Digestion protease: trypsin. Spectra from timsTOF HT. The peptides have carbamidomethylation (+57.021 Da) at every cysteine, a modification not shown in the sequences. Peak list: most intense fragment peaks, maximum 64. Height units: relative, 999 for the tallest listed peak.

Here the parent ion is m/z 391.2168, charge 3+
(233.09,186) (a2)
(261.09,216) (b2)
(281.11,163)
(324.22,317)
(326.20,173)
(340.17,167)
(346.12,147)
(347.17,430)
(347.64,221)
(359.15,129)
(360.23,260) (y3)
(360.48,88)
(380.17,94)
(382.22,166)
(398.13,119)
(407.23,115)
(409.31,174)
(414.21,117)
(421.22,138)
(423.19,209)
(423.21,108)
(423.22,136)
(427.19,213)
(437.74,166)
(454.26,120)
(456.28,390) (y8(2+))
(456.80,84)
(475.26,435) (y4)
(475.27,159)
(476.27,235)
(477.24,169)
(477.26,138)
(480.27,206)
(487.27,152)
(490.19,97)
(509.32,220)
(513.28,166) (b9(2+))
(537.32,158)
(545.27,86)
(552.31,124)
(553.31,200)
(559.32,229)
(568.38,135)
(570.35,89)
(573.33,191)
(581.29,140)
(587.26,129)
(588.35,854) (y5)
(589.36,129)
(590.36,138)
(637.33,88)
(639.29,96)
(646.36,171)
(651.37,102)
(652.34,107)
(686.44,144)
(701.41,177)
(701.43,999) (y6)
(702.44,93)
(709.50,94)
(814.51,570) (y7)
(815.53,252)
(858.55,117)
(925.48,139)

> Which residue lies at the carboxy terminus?
K, lysine.

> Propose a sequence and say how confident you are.
MEPLILDGRK [0.90]